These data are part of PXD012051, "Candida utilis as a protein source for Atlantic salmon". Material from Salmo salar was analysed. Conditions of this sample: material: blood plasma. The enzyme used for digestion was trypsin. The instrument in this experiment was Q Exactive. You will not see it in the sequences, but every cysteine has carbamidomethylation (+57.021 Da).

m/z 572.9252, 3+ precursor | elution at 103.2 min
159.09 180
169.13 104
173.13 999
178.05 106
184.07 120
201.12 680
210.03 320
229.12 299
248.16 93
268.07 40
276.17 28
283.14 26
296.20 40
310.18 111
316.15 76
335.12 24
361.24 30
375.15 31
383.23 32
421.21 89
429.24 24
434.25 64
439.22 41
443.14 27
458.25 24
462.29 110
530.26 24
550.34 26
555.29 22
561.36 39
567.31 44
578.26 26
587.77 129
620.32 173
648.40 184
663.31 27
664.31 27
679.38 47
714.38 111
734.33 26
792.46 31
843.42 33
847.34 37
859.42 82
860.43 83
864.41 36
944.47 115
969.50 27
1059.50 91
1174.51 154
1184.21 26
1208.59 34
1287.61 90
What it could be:
1. DSDCESFDLSVTLTK (strong)
Mods: only the fixed ones; Molecular formula: C71H113N17O30S; Mass error: -1.3 ppm; Explained intensity: 12%; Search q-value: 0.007; Order not shown by the fragments: D1-C4, E5-L9, T14-K15
Matched peaks: {"248.16": "y2+", "361.24": "y3+", "462.29": "y4+", "561.36": "y5+", "620.32": "y11++", "648.40": "y6+"}